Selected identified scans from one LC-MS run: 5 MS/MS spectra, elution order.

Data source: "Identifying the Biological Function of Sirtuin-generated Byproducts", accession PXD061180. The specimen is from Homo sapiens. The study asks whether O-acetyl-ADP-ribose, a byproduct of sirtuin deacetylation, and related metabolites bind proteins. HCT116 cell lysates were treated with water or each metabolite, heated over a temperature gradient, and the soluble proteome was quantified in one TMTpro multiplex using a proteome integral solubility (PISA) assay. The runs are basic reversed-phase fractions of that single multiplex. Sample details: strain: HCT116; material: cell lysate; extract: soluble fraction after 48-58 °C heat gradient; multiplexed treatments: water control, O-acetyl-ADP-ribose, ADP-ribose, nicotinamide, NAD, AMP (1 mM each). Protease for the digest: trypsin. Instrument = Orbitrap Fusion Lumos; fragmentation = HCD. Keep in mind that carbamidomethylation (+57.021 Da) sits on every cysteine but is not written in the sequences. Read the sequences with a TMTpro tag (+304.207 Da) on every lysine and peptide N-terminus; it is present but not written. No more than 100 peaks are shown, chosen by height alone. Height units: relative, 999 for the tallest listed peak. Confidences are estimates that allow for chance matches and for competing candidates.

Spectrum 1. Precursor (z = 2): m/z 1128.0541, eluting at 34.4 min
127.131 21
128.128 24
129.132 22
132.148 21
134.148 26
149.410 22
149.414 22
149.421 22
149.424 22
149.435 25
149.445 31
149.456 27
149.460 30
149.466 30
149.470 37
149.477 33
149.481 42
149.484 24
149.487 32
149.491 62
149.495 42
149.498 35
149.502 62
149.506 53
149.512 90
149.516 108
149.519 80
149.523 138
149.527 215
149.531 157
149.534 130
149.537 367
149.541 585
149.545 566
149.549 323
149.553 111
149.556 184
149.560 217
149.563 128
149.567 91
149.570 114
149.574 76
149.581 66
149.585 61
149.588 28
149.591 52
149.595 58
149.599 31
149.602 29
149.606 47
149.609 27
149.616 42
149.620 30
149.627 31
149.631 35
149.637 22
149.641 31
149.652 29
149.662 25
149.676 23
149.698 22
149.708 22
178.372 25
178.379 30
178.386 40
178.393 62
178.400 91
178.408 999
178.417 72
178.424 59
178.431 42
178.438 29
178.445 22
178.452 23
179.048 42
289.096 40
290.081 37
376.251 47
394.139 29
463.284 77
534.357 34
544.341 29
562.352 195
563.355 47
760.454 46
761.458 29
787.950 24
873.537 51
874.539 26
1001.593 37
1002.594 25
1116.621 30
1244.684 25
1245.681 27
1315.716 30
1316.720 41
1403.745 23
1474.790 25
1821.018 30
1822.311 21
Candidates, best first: {"ASVPTIQDQASAM[Oxidation]QLSQC": "probable"}
Calculated monoisotopic mass: 2254.0894 Da | Explained intensity: 14% | Bond coverage: 11 of 17
Fragment annotation: y1 (179.048), y3 (394.139), b1 (376.251), b2 (463.284), b3 (562.352), b5 (760.454), b6 (873.537), b7 (1001.593), b8 (1116.621), b9 (1244.684), b10 (1315.716), y2-H2O (289.096), y2-NH3 (290.081), b3-H2O (544.341), a3 (534.357), tag reporter (127.131), tag reporter (128.128), tag reporter (129.132), tag reporter (132.148), tag reporter (134.148), b3 isotope (563.355), b5 isotope (761.458), b6 isotope (874.539), b7 isotope (1002.594), b9 isotope (1245.681), b10 isotope (1316.720)

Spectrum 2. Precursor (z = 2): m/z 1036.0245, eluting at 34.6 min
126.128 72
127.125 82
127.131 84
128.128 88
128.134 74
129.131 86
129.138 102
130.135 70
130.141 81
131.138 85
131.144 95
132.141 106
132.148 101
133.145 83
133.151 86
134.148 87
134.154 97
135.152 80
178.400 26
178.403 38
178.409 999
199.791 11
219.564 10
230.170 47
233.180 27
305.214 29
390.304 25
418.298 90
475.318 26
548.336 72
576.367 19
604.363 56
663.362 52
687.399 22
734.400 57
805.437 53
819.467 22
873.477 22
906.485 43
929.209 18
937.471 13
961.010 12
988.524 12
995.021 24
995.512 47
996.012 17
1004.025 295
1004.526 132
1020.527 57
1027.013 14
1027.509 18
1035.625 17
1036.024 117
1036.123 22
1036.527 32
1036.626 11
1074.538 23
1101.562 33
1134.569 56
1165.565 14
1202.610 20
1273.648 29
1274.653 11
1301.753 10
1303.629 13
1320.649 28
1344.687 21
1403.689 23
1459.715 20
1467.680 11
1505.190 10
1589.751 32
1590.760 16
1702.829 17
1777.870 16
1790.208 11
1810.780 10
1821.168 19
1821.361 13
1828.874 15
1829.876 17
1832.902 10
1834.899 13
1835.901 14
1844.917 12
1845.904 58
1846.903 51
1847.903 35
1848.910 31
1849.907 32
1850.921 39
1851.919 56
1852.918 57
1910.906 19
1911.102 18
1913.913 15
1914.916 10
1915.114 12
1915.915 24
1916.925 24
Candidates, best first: {"LGEM[Oxidation]WNNTAADD[Dehydrated]K": "probable"}
Calculated monoisotopic mass: 2070.0337 Da | Explained intensity: 60% | Bond coverage: 11 of 12
Fragment annotation: y2 (548.336), y3 (663.362), y4 (734.400), y5 (805.437), y6 (906.485), y7 (1020.527), y8 (1134.569), y9 (1320.649), y10 (1467.680), b1 (418.298), b2 (475.318), b3 (604.363), b5 (937.471), b7 (1165.565), y9-NH3 (1303.629), y10-CH4SO (1403.689), y12-CH4SO (1589.751), b4-CH4SO (687.399), b5-CH4SO (873.477), b7-CH4SO (1101.562), b8-CH4SO (1202.610), b9-CH4SO (1273.648), b10-CH4SO (1344.687), b11-CH4SO (1459.715), a1 (390.304), a3 (576.367), precursor-CH4SO^2 (1004.025), precursor-H2O^2 (1027.013), precursor^2 (1036.024), cleaved tag (305.214), tag reporter (126.128), tag reporter (127.125), tag reporter (127.131), tag reporter (128.128), tag reporter (128.134), tag reporter (129.131), tag reporter (129.138), tag reporter (130.135), tag reporter (130.141), tag reporter (131.138), tag reporter (131.144), tag reporter (132.141), tag reporter (132.148), tag reporter (133.145), tag reporter (133.151), tag reporter (134.148), tag reporter (134.154), tag reporter (135.152), precursor-CH4SO^2 isotope (1004.526), precursor-H2O^2 isotope (1027.509), precursor^2 isotope (1036.527), b9-CH4SO isotope (1274.653), y12-CH4SO isotope (1590.760)

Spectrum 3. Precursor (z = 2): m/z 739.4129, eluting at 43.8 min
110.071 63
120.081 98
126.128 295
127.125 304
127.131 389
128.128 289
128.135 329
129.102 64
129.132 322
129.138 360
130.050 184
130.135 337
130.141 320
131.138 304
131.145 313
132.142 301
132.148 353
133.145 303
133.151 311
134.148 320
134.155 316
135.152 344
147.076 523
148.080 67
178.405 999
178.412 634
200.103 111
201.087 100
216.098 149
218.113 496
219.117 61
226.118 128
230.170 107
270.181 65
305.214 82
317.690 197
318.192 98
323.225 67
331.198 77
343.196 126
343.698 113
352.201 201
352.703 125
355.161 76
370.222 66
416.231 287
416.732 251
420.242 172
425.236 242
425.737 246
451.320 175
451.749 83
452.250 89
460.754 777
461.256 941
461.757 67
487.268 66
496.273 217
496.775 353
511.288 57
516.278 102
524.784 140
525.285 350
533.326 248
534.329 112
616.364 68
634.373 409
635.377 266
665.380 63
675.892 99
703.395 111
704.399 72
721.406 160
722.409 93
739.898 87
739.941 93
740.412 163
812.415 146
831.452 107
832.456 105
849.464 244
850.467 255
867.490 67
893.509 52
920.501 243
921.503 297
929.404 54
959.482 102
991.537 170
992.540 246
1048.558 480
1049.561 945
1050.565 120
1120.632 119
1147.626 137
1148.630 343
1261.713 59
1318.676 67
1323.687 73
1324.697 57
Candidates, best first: {"DITSQAAGVLAQ": "secure"}
Calculated monoisotopic mass: 1476.8109 Da | Explained intensity: 49% | Bond coverage: 11 of 11
Fragment annotation: y1 (147.076), y2 (218.113), y3 (331.198), b1 (420.242), b2 (533.326), b3 (634.373), b4 (721.406), b5 (849.464), b6 (920.501), b7 (991.537), b8 (1048.558), b9 (1147.626), y2-H2O (200.103), y2-NH3 (201.087), b3-H2O (616.364), b4-H2O (703.395), b5-H2O (831.452), internal GVL (270.181), cleaved tag (305.214), tag reporter (126.128), tag reporter (127.125), tag reporter (127.131), tag reporter (128.128), tag reporter (128.135), tag reporter (129.132), tag reporter (129.138), tag reporter (130.135), tag reporter (130.141), tag reporter (131.138), tag reporter (131.145), tag reporter (132.142), tag reporter (132.148), tag reporter (133.145), tag reporter (133.151), tag reporter (134.148), tag reporter (134.155), tag reporter (135.152), y1 isotope (148.080), y2 isotope (219.117), b2 isotope (534.329), b3 isotope (635.377), b4-H2O isotope (704.399), b4 isotope (722.409), b5-H2O isotope (832.456), b5 isotope (850.467)

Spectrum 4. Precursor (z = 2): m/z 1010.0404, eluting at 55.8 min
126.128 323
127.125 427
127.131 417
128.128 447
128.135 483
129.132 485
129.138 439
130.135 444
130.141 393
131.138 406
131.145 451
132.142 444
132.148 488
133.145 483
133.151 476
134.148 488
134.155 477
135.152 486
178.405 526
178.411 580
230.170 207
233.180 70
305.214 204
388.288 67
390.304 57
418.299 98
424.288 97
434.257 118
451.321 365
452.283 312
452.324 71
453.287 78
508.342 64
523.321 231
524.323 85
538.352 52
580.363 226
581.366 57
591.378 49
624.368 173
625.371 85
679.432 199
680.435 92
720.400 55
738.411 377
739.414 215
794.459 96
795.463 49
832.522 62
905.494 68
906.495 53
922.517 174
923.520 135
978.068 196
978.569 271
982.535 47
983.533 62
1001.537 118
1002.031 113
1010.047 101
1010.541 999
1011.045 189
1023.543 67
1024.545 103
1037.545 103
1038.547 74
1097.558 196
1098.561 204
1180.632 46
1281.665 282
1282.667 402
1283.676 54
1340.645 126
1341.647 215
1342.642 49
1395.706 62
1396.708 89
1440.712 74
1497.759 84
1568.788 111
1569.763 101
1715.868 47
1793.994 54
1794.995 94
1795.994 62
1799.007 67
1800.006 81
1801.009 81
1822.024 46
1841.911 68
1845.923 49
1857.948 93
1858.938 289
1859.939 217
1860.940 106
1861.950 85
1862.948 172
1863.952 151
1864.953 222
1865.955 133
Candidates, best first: {"FATNPFDQDVEK": "secure"}
Calculated monoisotopic mass: 2018.0606 Da | Explained intensity: 65% | Bond coverage: 10 of 11
Fragment annotation: y1 (451.321), y2 (580.363), y3 (679.432), y4 (794.459), y5 (922.517), y6 (1037.545), y8 (1281.665), y9 (1395.706), b1 (452.283), b2 (523.321), b3 (624.368), b4 (738.411), b6 (982.535), b7 (1097.558), b9 (1340.645), y5-NH3 (905.494), b4-H2O (720.400), a1 (424.288), cleaved tag (305.214), tag reporter (126.128), tag reporter (127.125), tag reporter (127.131), tag reporter (128.128), tag reporter (128.135), tag reporter (129.132), tag reporter (129.138), tag reporter (130.135), tag reporter (130.141), tag reporter (131.138), tag reporter (131.145), tag reporter (132.142), tag reporter (132.148), tag reporter (133.145), tag reporter (133.151), tag reporter (134.148), tag reporter (134.155), tag reporter (135.152), y1 isotope (452.324), b1 isotope (453.287), b2 isotope (524.323), y2 isotope (581.366), b3 isotope (625.371), y3 isotope (680.435), b4 isotope (739.414), y4 isotope (795.463), y5-NH3 isotope (906.495), y5 isotope (923.520), y6 isotope (1038.547), b7 isotope (1098.561), y8 isotope (1282.667), y8 2nd isotope (1283.676), y9 isotope (1396.708)

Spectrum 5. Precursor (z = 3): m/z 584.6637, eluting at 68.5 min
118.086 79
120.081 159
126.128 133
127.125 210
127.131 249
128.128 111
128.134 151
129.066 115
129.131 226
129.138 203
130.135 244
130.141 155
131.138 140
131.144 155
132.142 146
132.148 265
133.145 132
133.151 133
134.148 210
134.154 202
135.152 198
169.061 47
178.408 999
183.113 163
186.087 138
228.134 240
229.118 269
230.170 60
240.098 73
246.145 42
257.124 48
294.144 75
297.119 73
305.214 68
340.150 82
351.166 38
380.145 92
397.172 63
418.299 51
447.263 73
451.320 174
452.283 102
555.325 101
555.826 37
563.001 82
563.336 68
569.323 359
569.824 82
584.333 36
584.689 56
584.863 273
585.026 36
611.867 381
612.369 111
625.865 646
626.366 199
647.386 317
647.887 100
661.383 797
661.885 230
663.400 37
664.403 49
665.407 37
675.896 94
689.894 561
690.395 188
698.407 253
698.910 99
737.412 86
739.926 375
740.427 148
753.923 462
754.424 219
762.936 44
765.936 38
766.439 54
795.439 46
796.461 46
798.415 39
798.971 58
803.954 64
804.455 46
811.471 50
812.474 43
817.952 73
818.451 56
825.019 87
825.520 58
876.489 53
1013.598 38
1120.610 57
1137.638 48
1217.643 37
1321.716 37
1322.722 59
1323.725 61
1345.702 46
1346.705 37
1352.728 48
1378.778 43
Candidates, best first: {"FLGDRPFLAGQQV": "secure"}
Calculated monoisotopic mass: 1750.9691 Da | Explained intensity: 60% | Bond coverage: 9 of 12
Fragment annotation: y1 (118.086), y2 (246.145), b1 (452.283), b4 (737.412), b5^2 (447.263), b7 (1137.638), b7^2 (569.323), b8^2 (625.865), b9^2 (661.383), b10 (1378.778), b10^2 (689.894), b11^2 (753.923), b12^2 (817.952), y2-H2O (228.134), y2-NH3 (229.118), b5-NH3 (876.489), b7-NH3 (1120.610), internal AG (129.066), internal GQ (186.087), internal QQ (257.124), imm(F) (120.081), cleaved tag (305.214), tag reporter (126.128), tag reporter (127.125), tag reporter (127.131), tag reporter (128.128), tag reporter (128.134), tag reporter (129.131), tag reporter (129.138), tag reporter (130.135), tag reporter (130.141), tag reporter (131.138), tag reporter (131.144), tag reporter (132.142), tag reporter (132.148), tag reporter (133.145), tag reporter (133.151), tag reporter (134.148), tag reporter (134.154), tag reporter (135.152), b7^2 isotope (569.824), b8^2 isotope (626.366), b9^2 isotope (661.885), b10^2 isotope (690.395), b11^2 isotope (754.424), b12^2 isotope (818.451)